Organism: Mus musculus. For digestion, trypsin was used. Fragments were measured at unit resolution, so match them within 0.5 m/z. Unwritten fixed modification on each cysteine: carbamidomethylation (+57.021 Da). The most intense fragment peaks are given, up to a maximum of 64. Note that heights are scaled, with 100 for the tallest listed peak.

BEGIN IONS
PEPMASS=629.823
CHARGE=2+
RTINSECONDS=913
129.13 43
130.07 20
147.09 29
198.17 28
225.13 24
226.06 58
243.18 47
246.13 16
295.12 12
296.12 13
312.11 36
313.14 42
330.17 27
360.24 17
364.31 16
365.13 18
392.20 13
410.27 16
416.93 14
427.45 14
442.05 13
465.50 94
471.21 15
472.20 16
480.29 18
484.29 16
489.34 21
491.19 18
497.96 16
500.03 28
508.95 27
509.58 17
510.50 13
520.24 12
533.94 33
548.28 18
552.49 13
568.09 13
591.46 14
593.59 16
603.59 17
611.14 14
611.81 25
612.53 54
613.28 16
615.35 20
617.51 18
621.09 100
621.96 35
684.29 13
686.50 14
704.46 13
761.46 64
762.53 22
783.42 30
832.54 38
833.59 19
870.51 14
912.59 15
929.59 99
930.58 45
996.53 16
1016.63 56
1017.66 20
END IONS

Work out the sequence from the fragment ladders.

In neutral form, the 2+ precursor at m/z 629.823 has a mass of 1257.631 Da.

y series | from C-terminus | start H2O + H+ (19.018):
y1 147.09: +128.07 = K/Q
y2 246.13: +99.04 = V
y3 360.24: +114.11 = N
y4 489.34: +129.10 = E
y5 617.51: +128.17 = K/Q
y6 704.46: +86.95 = S
y7 761.46: +57.00 = G
y8 832.54: +71.08 = A
y9 929.59: +97.05 = P
y10 1016.63: +87.04 = S
Delta mass, final y ion to intact peptide (MH+): 242.01 = a gap, perhaps E + L/I, or K/Q + N

b ions read from the N-terminal end; the starting point is a proton (1.007):
b2 243.18: +242.17 = a gap, perhaps E + L/I, or K/Q + N
b3 330.17: +86.99 = S

Combined: [gap 242.17]SPAGS(K/Q)ENV(K/Q). These steps give only the mass of each gap.

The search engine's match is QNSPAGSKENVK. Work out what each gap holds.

QN accounts for the 242.17 gap (calc. 242.102).
Peptide mass: 1257.631 Da (calculated).

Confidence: 0.99
Identified fragments:
y1: 147.09
y2: 246.13
y3: 360.24
y4: 489.34
y5: 617.51
y6: 704.46
y7: 761.46
y8: 832.54
y8++: 416.93
y9: 929.59
y9++: 465.50
y10: 1016.63
y10++: 508.95
b2: 243.18
b3: 330.17
y1-H2O: 129.13
y9-NH3: 912.59
b2-H2O: 225.13
b2-NH3: 226.06
b3-H2O: 312.11
b3-NH3: 313.14
b4-NH3: 410.27
b5-H2O: 480.29
b10-NH3: 996.53
p-H2O++: 621.09
y7 iso1: 762.53
y8 iso1: 833.59
y9 iso1: 930.58
y10 iso1: 1017.66